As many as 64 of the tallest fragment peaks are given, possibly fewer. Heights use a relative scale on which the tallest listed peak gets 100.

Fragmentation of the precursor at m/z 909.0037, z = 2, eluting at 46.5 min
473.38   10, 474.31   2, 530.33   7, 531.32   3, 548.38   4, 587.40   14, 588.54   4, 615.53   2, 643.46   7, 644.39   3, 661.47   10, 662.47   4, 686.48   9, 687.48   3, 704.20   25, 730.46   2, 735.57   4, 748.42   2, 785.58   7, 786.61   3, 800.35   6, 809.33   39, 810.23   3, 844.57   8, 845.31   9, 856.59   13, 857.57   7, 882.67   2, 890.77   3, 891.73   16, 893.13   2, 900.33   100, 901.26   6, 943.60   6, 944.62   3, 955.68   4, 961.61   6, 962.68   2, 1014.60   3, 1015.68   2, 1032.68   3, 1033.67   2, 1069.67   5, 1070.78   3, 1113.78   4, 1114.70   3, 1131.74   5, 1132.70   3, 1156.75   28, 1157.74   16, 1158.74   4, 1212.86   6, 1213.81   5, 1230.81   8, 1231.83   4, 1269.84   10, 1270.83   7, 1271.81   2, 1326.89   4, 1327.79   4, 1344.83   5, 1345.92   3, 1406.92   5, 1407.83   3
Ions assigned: y5 473.38, y6 +N 587.40, y7 +V 686.48, y8 +V 785.58, y9 +A 856.59, y10 +V 955.68, y11 +N 1069.67, y12 +S 1156.75, y13 +I 1269.84, y14 +H 1406.92, y14^2 704.20, y16^2 +PI 809.33, b5 548.38, b6 +I 661.47, b7 +S 748.42, b9 +NV 961.61, b10 +A 1032.68, b11 +V 1131.74, b12 +V 1230.81, b13 +N 1344.83, b5-H2O 530.33, b6-H2O 643.46, b7-H2O 730.46, b9-H2O 943.60, b10-H2O 1014.60, b11-H2O 1113.78, b12-H2O 1212.86, b13-H2O 1326.89, b13-NH3 1327.79, p-H2O^2 900.33, y5 13C 474.31, y6 13C 588.54, b6 13C 662.47, y7 13C 687.48, y8 13C 786.61, y9 13C 857.57, b9 13C 962.68, b10 13C 1033.67, y11 13C 1070.78, b11 13C 1132.70, y12 13C 1157.74, b12 13C 1231.83, y13 13C 1270.83, b13 13C 1345.92, y14 13C 1407.83
Sequence: EAPIHISNVAVVNPATGK, very strong
Molecular formula: C80H133N23O25 | Mass error: +4.7 ppm | Backbone bonds with an ion: 11 of 17 | From protein: Large ribosomal subunit protein uL24 (rplX, A0A1E7YQM7) | Protein's organism: Acidithiobacillus caldus | Precursor neutral mass: 1815.993 Da | Order not fixed by the main ion series: E1-A2, P3-I4, P14-K18

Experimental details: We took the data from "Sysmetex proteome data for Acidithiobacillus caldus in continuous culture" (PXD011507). The sample was prepared from Acidithiobacillus caldus. Recorded for this sample: strain: DSM 8584; genome: GCF_000175575.2; setting: axenic continuous culture, 38 °C; medium: Mackintosh basal salt medium with 5 mM potassium tetrathionate, pH 2.0. Proteins were subjected to digestion with trypsin. The fragmentation method was CID, and the measurements were made on LTQ Orbitrap Elite. Fragments were measured at unit resolution, so match them within 0.5 m/z.